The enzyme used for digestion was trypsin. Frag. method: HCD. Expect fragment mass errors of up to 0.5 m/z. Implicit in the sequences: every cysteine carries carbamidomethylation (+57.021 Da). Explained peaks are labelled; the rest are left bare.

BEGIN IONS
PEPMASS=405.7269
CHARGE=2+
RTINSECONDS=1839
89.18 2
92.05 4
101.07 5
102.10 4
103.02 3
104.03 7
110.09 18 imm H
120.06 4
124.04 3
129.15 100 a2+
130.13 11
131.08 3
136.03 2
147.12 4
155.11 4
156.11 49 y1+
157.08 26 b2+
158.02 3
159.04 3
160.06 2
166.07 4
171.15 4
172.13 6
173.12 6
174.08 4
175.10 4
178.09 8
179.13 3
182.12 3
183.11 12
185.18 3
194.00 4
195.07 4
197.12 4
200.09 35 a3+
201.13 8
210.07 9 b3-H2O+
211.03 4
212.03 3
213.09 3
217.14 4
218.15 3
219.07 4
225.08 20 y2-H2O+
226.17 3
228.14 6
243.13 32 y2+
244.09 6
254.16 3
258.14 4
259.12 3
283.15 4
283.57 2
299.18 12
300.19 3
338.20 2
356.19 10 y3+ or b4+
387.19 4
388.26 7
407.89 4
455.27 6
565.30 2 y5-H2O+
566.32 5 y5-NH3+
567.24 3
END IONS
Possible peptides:
1. GVAQVISH (0.99)
PTMs: none
Error: -0.4 ppm
Cleavages seen: 3 of 7
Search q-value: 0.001
Measured neutral mass: 809.439 Da
Order not shown by the fragments: G1-V2, A3-I6